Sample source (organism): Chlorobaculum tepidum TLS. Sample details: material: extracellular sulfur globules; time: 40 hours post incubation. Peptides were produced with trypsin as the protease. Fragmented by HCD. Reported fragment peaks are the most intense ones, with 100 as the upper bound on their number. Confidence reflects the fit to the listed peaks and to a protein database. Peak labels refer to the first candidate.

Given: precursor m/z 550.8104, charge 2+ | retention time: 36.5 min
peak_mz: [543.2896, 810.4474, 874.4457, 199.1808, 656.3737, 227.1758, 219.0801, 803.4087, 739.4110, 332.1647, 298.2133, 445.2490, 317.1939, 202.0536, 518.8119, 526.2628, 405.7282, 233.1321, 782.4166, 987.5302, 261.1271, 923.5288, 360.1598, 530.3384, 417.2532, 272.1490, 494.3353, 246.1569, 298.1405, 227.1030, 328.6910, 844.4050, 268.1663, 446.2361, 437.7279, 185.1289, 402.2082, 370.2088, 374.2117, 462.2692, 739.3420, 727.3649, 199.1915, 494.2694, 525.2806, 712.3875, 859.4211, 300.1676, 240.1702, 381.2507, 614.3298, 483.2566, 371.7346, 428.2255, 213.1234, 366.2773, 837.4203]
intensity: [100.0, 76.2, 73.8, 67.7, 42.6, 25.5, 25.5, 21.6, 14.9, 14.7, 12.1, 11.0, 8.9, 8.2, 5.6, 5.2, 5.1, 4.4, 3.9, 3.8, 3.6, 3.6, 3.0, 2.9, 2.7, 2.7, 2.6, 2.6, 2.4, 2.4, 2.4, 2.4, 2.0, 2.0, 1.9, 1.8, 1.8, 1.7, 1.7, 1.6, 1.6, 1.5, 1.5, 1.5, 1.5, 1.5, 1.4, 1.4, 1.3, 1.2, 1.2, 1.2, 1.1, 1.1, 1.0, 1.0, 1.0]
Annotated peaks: [(185.13, "int(IA)"), (199.18, "a2"), (219.08, "int(AM(+15.99))"), (227.10, "int(PE)"), (227.18, "b2"), (233.13, "int(M(+15.99)L-CO)"), (246.16, "y2"), (261.13, "int(M(+15.99)L)"), (272.15, "y5++"), (298.14, "int(PEA)"), (298.21, "b3"), (300.17, "y3-NH3"), (317.19, "y3"), (328.69, "y6++"), (332.16, "int(IAM(+15.99))"), (370.21, "y7-CH4SO++"), (381.25, "b4-CH4SO"), (402.21, "y7++"), (405.73, "y8-CH4SO++"), (417.25, "a4"), (428.23, "y4-H2O"), (437.73, "y8++"), (445.25, "b4"), (446.24, "y4"), (462.27, "y9-CH4SO++"), (494.27, "y9++"), (494.34, "b5-CH4SO"), (518.81, "p-CH4SO++"), (525.28, "y5-H2O"), (526.26, "y5-NH3"), (543.29, "y5"), (656.37, "y6"), (739.41, "y7-CH4SO"), (803.41, "y7"), (810.45, "y8-CH4SO"), (874.45, "y8"), (923.53, "y9-CH4SO"), (987.53, "y9")]
ID: LIAM(+15.99)LPEAAR (0.99)
Chemical formula: C48H85N13O14S
Monoisotopic mass: 1099.6060 Da
Error: +0.3 ppm
Intensity explained: 93%
Bonds covered: 8 of 9
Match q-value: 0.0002
Protein: Heptosyltransferase (CT2137, Q8KAL9)
Residues: 220-229
Taxon: Chlorobaculum tepidum
Observed mass: 1099.606 Da
Residues whose order the peaks leave open: A9-R10